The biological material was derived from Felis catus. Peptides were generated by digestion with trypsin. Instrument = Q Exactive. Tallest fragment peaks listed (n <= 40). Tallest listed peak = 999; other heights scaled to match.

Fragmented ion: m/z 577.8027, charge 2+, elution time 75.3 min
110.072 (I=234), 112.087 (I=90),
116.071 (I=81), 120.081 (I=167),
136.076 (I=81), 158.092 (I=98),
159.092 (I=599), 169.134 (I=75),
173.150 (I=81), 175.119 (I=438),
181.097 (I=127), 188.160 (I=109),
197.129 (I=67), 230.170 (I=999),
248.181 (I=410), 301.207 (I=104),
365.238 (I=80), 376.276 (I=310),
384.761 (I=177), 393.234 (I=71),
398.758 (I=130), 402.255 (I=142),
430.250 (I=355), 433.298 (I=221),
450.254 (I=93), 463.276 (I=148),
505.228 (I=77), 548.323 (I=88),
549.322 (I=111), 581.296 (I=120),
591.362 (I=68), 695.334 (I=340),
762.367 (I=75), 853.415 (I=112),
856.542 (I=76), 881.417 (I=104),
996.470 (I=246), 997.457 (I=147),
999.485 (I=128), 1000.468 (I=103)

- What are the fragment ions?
  230.17 intact tag
159.09 imm. W
175.12 y1
695.33 b4
581.30 b3
881.42 b5
158.09 y1-NH3
450.25 b2
112.09 imm. R-NH3
136.08 imm. Y
365.24 a1
762.37 y6
393.23 b1

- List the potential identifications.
  [+229.1629]-YGMNWVR - 99%

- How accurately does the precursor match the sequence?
  The error is +0.3 ppm, given a calculated m/z of 577.8025.

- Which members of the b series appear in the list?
  b1, b2, b3, b4 and b5.

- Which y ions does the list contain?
  y1 and y6.

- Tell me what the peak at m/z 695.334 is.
  The annotation at m/z 695.334 is b4, which stands for the first 4 residues (YGMN), charge 1+.